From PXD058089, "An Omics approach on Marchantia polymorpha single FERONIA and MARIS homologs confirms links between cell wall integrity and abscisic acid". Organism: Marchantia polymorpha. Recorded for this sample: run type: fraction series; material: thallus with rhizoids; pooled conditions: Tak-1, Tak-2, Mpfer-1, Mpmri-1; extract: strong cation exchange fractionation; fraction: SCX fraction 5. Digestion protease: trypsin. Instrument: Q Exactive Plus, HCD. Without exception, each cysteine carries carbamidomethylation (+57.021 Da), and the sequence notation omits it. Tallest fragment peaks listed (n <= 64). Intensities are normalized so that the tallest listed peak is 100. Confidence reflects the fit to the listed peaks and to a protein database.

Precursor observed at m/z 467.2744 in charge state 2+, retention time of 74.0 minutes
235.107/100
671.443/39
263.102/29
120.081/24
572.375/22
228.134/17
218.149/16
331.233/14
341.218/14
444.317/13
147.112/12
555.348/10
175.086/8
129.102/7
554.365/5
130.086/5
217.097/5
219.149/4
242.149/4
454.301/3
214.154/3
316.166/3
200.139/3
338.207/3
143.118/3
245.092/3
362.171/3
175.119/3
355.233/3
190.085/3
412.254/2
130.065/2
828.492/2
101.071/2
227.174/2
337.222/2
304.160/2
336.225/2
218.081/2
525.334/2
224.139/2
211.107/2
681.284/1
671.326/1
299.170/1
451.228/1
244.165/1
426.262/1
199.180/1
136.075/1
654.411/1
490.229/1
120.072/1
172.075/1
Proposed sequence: DFVQIIAK 0.99
Mods: none | Formula: C44H72N10O12 | Calculated monoisotopic mass: 932.5331 Da | Intensity explained: 84% | Bonds covered: 6 of 7 | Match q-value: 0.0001
Ion assignments:
235.107/100 <a2>
671.443/39 <y6>
263.102/29 <b2>
120.081/24 <imm(F)>
572.375/22 <y5>
228.134/17 <internal VQ>
218.149/16 <y2>
331.233/14 <y3>
341.218/14 <internal VQI>
444.317/13 <y4>
147.112/12 <y1>
555.348/10 <y5-NH3>
175.086/8 <none>
129.102/7 <y1-H2O>
554.365/5 <none>
130.086/5 <y1-NH3>
217.097/5 <none>
219.149/4 <none>
242.149/4 <internal QI>
454.301/3 <internal VQII>
214.154/3 <internal QI-CO>
316.166/3 <none>
200.139/3 <y2-H2O>
338.207/3 <none>
143.118/3 <none>
245.092/3 <b2-H2O>
362.171/3 <b3>
175.119/3 <none>
355.233/3 <internal QII>
190.085/3 <none>
412.254/2 <none>
130.065/2 <none>
828.492/2 <none>
101.071/2 <imm(Q)>
227.174/2 <internal II>
337.222/2 <none>
304.160/2 <none>
336.225/2 <y6(2+)>
218.081/2 <none>
525.334/2 <none>
224.139/2 <none>
211.107/2 <none>
681.284/1 <none>
671.326/1 <none>
299.170/1 <none>
451.228/1 <none>
244.165/1 <none>
426.262/1 <none>
199.180/1 <internal II-CO>
136.075/1 <none>
654.411/1 <y6-NH3>
490.229/1 <b4>
120.072/1 <none>
172.075/1 <none>